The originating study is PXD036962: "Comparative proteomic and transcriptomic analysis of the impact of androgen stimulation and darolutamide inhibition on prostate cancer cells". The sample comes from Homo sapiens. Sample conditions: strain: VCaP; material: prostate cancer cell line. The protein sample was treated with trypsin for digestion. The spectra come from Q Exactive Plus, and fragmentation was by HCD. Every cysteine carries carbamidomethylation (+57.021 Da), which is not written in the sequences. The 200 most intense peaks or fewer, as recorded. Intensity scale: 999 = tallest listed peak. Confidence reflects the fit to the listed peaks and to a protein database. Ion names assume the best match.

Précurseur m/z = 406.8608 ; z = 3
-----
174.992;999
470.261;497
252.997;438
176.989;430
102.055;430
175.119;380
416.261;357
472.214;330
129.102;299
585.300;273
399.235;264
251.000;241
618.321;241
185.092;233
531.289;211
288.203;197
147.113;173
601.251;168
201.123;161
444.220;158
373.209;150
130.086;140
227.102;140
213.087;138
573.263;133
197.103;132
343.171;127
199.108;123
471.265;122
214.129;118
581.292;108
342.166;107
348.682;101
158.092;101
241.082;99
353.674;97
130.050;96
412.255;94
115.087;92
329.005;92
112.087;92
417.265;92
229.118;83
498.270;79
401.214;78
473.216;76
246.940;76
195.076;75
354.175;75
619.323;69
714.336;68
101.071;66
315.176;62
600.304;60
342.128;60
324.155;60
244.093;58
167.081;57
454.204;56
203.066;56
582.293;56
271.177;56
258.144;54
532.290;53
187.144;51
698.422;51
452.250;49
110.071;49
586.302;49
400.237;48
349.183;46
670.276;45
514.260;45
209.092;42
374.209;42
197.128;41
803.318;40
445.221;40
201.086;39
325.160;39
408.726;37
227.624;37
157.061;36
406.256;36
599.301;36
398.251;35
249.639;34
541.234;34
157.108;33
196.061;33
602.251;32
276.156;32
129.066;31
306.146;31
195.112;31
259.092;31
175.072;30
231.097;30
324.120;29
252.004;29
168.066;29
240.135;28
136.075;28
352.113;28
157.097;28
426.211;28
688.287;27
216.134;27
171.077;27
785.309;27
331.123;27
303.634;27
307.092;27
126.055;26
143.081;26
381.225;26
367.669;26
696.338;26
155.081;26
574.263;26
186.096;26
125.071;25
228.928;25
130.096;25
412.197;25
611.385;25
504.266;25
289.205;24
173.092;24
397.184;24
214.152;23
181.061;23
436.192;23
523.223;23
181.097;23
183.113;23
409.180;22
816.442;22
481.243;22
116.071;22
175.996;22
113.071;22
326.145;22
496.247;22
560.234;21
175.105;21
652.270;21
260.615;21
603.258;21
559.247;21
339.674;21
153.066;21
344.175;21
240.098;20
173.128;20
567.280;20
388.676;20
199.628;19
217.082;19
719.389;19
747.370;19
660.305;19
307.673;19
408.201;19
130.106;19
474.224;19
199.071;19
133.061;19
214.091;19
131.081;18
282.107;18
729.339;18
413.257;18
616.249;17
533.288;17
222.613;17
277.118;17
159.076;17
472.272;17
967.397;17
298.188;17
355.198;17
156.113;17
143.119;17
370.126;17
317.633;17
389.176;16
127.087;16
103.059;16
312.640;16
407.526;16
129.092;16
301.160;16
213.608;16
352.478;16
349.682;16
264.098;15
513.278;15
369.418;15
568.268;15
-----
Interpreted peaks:
  101.07 imm. Q
  102.06 imm. E
  103.06 imm. E 13C
  112.09 imm. R-NH3
  157.11 y1-H2O+
  158.09 y1-NH3+
  175.12 y1+
  197.10 b2-NH3+
  214.13 b2+
  271.18 y2-NH3+
  288.20 y2+
  289.21 y2+ 13C
  315.18 a3+
  326.15 b3-NH3+
  331.12 SDQ internal
  343.17 b3+
  344.18 b3+ 13C
  398.25 y3-H2O+
  399.24 y3-NH3+
  400.24 y3-NH3+ 13C
  416.26 y3+
  417.27 y3+ 13C
  444.22 a4+
  445.22 a4+ 13C
  454.20 b4-H2O+
  472.21 b4+
  473.22 b4+ 13C
  474.22 b4+ 13C2
  513.28 y4-H2O+
  514.26 y4-NH3+
  531.29 y4+
  532.29 y4+ 13C
  573.26 a5+
  574.26 a5+ 13C
  600.30 y5-H2O+
  601.25 b5+
  602.25 b5+ 13C
  603.26 b5+ 13C2
  618.32 y5+
  619.32 y5+ 13C
  670.28 b6-H2O+
  688.29 b6+
  747.37 y6+
  785.31 b7-H2O+
  803.32 b7+
Ranking:
1. GREEESDQIR	firm
Modified residues: none
Formula: C47H79N17O21
Theoretical neutral mass: 1217.5636 Da
Precursor mass error: -2.5 ppm
Intensity explained: 33%
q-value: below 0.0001
Protein: Pre-mRNA-splicing factor ATP-dependent RNA helicase PRP16 (DHX38, Q92620)
Residues: 989-998
Organism: Homo sapiens
Neutral mass: 1217.561 Da
Residues whose order the peaks leave open: G1-R2